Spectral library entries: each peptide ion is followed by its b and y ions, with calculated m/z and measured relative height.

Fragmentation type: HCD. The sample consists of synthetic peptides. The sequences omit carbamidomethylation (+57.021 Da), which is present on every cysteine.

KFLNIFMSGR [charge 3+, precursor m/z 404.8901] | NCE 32
175.119	23	y_1
225.610	1	y_4^2
232.140	7	y_2
276.171	3	b_2
319.172	57	y_3
389.255	7	b_3
450.213	100	y_4
469.250	3	y_8^2
503.298	12	b_4
597.281	34	y_5
616.382	27	b_5
763.450	2	b_6

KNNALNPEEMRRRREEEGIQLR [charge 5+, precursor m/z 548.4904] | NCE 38
175.119	100	y_1
243.145	6	b_2
288.203	19	y_2
357.188	13	b_3
416.262	21	y_3
422.730	13	y_7^2
428.225	32	b_4
541.309	16	b_5
565.302	21	y_9^2
576.985	15	y_13^3
586.367	24	y_5
619.999	23	y_14^3
643.352	23	y_10^2
663.013	11	y_15^3
675.345	23	b_16^3
695.364	89	y_16^3
727.370	10	b_12^2
733.378	58	y_17^3
737.366	13	b_18^3
771.073	35	y_18^3
775.061	18	b_19^3
794.752	24	y_19^3
844.452	21	y_7

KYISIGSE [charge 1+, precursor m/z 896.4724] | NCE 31
148.060	10	y_1
235.092	13	y_2
292.114	27	y_3
292.166	30	b_2
405.198	23	y_4
405.250	100	b_3
605.366	96	b_5
662.387	27	b_6
749.419	28	b_7

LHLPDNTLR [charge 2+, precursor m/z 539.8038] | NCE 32
175.119	4	y_1
251.150	96	b_2
252.150	8	y_4^2
358.190	2	y_6^2
364.234	41	b_3
414.732	1	y_7^2
483.262	11	y_8^2
503.294	15	y_4
618.321	3	y_5
715.373	100	y_6
828.457	48	y_7

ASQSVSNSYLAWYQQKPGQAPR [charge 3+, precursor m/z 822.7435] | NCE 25
159.076	3	b_2
272.172	2	y_2
287.135	3	b_3
343.209	3	y_3
374.167	8	b_4
473.235	4	b_5
505.281	1	y_9^2
528.289	1	y_5
560.267	2	b_6
586.812	5	y_10^2
625.342	23	y_6
679.852	11	y_11^2
715.370	13	y_12^2
753.437	4	y_7
761.342	1	b_8
771.912	11	y_13^2
853.444	15	y_14^2
881.495	3	y_8
896.960	14	y_15^2
953.982	15	y_16^2
997.498	100	y_17^2
998.482	40	b_18^2
1009.554	5	y_9
1047.032	28	y_18^2
1090.548	49	y_19^2
1146.556	4	b_21^2
1154.577	3	y_20^2
1172.617	7	y_10
1358.696	5	y_11
1429.734	5	y_12
1713.787	1	b_15

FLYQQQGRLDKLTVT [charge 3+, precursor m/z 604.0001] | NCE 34
120.066	19	y_1
219.134	27	y_2
261.160	100	b_2
320.182	5	y_3
424.223	8	b_3
433.266	3	y_4
501.801	7	y_9^2
565.830	8	y_10^2
567.806	7	b_9^2
629.859	21	y_11^2
676.388	11	y_6
689.367	8	b_11^2
693.889	43	y_12^2
775.420	68	y_13^2
831.962	11	y_14^2
1002.594	7	y_9
1130.653	7	y_10
1134.605	4	b_9
1249.632	4	b_10
1258.711	12	y_11

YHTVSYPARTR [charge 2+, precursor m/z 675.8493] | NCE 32
175.119	42	y_1
301.130	100	b_2
402.177	33	b_3
594.318	33	y_10^2
600.358	25	y_5
763.421	17	y_6
850.453	25	y_7
949.521	17	y_8
1050.569	42	y_9

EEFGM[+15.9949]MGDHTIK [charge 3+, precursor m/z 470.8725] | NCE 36
147.113	97	y_1
249.655	10	y_4^2
259.092	14	b_2
260.197	27	y_2
335.680	5	y_6^2
361.245	37	y_3
401.200	21	y_7^2
474.717	11	y_8^2
498.303	50	y_4
503.228	15	y_9^2
613.330	14	y_5
670.352	100	y_6
801.392	75	y_7
1005.449	13	y_9

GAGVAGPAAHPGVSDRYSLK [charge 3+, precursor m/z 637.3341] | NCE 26
129.066	2	b_2
186.087	7	b_3
285.156	11	b_4
356.193	7	b_5
413.214	3	b_6
561.301	2	y_10^2
629.831	4	y_11^2
665.349	2	y_12^2
666.393	1	y_5
749.394	31	y_14^2
777.905	59	y_15^2
813.423	100	y_16^2
862.958	2	y_17^2
891.468	8	y_18^2
1121.595	6	y_10

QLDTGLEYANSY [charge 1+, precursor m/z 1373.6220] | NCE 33
242.150	69	b_2
269.113	31	y_2
357.177	81	b_3
383.156	19	y_3
454.193	62	y_4
458.225	31	b_4
515.246	100	b_5
628.330	88	b_6
757.373	94	b_7
920.436	19	b_8
991.473	12	b_9